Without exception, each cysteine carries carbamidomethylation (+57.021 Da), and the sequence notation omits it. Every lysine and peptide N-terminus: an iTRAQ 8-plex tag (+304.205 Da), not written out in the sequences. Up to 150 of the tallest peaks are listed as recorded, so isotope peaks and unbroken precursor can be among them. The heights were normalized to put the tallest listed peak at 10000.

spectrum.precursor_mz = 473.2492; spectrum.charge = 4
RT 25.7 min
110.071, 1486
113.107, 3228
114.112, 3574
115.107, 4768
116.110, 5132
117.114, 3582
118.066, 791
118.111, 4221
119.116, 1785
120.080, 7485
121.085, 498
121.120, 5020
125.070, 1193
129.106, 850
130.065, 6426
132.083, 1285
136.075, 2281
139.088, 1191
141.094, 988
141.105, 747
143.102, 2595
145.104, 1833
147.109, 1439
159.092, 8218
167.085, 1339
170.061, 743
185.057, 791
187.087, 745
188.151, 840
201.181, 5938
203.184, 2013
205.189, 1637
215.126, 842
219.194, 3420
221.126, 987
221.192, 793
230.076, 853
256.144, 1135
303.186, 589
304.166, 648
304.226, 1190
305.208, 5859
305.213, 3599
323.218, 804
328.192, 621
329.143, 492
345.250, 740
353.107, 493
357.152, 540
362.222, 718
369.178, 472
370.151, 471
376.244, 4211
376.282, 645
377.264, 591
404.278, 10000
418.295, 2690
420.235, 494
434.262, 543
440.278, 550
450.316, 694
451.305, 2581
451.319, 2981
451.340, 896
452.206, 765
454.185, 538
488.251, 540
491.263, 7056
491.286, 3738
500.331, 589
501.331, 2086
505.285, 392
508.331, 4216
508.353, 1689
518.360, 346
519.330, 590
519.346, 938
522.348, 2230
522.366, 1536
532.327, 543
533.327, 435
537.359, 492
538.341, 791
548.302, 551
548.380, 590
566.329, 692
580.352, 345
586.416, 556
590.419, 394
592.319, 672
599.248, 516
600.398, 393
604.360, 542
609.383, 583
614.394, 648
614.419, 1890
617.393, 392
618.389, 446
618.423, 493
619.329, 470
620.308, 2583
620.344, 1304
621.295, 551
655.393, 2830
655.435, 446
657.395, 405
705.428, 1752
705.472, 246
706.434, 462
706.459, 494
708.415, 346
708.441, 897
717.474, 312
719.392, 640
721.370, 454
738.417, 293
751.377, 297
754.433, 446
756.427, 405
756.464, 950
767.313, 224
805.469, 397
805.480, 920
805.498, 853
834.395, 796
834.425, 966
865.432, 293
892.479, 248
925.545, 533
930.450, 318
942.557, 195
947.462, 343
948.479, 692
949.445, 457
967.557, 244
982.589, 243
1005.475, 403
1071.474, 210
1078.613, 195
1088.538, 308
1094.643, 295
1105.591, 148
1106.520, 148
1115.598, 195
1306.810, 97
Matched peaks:
451.32 y1
508.33 y2
756.46 y4
942.56 y5
376.24 b1
491.29 b2
620.31 b3
719.39 b4
834.43 b5
948.48 b6
930.45 b6-H2O
592.32 a3
159.09 imm(W)
305.21 intact tag
113.11 reporter
114.11 reporter
115.11 reporter
116.11 reporter
117.11 reporter
118.11 reporter
119.12 reporter
121.12 reporter
Best hit: ADEVDNWTFGK - 0.98
Mods: only the fixed ones
Formula: C71[13C]14H128N20[15N]2O26
Monoisotopic mass: 1888.9781 Da
Precursor error: -5.5 ppm
Observed mass: 1888.968 Da

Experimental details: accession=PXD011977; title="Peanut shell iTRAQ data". The sample material stems from Arachis hypogaea. Sample conditions: run type: fraction series; material: shell; extract: high-pH reversed-phase peptide fraction; itraq channels: mixed treatment conditions. The proteins were cleaved with trypsin. Acquired on TripleTOF 5600.